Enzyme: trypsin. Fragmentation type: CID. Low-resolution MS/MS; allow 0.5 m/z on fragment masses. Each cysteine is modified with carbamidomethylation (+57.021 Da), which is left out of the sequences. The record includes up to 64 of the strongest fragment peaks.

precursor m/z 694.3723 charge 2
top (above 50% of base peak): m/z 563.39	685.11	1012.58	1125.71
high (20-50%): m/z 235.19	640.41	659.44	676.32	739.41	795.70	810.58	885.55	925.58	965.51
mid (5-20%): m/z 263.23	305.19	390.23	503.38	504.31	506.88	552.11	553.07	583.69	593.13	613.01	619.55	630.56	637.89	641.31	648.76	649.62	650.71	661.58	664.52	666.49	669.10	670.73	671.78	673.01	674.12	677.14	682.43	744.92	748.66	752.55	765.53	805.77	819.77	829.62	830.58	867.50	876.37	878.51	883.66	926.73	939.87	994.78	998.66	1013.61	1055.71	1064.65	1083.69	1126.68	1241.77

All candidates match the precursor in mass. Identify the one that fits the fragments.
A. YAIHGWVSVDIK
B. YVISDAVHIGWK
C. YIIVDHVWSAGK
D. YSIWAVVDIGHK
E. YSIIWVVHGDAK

B; YVISDAVHIGWK. Per candidate, the matched b and y ions number 5 for A, 18 for B, 5 for C, 3 for D and 5 for E.

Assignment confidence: 99%
Peak labels: y10²⁺ 563.39, y10 1125.71, y9 1012.58, prec-H2O²⁺ 685.11, y5 640.41, y8 925.58, y7 810.58, a2 235.19, y6 739.41, b8 885.55, b9 998.66, y4 503.38, y3 390.23, y9²⁺ 506.88, y11²⁺ 613.01, b2 263.23, y9 M+1 1013.61, y10 M+1 1126.68, y5 M+1 641.31, y8 M+1 926.73, b8-H2O 867.50, y9-H2O 994.78, b10 1055.71, b7 748.66, b11 1241.77